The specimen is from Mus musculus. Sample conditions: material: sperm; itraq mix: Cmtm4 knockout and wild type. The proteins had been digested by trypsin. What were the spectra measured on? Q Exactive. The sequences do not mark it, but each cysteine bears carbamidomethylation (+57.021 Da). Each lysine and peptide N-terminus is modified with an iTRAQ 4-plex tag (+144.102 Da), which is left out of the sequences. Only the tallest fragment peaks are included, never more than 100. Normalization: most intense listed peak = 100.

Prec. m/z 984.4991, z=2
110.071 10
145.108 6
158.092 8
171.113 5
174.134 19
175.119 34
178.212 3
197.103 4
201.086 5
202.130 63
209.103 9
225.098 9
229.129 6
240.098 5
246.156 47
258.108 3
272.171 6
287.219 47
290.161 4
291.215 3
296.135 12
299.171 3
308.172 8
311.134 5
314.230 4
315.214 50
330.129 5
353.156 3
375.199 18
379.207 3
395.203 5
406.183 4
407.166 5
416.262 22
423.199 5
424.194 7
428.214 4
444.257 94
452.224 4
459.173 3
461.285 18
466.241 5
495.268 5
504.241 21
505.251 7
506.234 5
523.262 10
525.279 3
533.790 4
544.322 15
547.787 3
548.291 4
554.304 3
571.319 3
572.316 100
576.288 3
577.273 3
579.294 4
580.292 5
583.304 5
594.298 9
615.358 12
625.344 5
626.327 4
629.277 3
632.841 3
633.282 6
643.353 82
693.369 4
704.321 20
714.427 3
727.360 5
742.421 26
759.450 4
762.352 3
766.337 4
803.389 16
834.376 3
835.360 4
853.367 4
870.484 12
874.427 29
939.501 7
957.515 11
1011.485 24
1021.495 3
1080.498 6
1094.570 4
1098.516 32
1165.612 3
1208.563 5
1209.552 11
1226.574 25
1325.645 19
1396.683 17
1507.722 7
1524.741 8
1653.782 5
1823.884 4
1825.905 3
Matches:
1) GIEQAVQSHAVAEEEAR 99%
Precursor mass error: +0.3 ppm
Matched intensity: 87%
Observed mass: 1966.984 Da
Residues whose order the peaks leave open: none
Peak identities: 572.316 -> b4, 444.257 -> b3, 643.353 -> b5, 202.130 -> b1, 315.214 -> b2, 287.219 -> a2, 246.156 -> y2, 175.119 -> y1, 1098.516 -> y10, 874.427 -> y8, 742.421 -> b6, 1226.574 -> y11, 1011.485 -> y9, 416.262 -> a3, 504.241 -> y4, 704.321 -> y6, 1325.645 -> y12, 174.134 -> a1, 375.199 -> y3, 1396.683 -> y13, 803.389 -> y7, 544.322 -> a4, 870.484 -> b7, 296.135 -> internal SHA, 615.358 -> a5, 957.515 -> b8, 1209.552 -> y11-NH3, 110.071 -> immonium H, 225.098 -> internal SH, 209.103 -> internal HA, 158.092 -> y1-NH3, 1524.741 -> y14, 308.172 -> internal HAV, 1507.722 -> y14-NH3, 424.194 -> internal QSHA, 939.501 -> b8-H2O, 229.129 -> y2-NH3, 145.108 -> cleaved tag, 633.282 -> y5, 1080.498 -> y10-H2O, 395.203 -> internal SHAV, 240.098 -> internal EQ-H2O, 1653.782 -> y15, 1208.563 -> y11-H2O, 171.113 -> internal AV, 330.129 -> internal AEE, 625.344 -> b5-H2O, 583.304 -> b10^2, 201.086 -> internal AE, 626.327 -> b5-NH3, 428.214 -> internal EQAV, 452.224 -> internal VQSH, 197.103 -> internal SH-CO, 1094.570 -> b9, 548.291 -> b9^2 M+1, 459.173 -> internal AEEE, 258.108 -> internal EQ, 299.171 -> internal QAV, 632.841 -> b11^2, 714.427 -> a6, 1165.612 -> b10, 547.787 -> b9^2, 379.207 -> internal HAVA, 554.304 -> b4-H2O, 353.156 -> internal QSH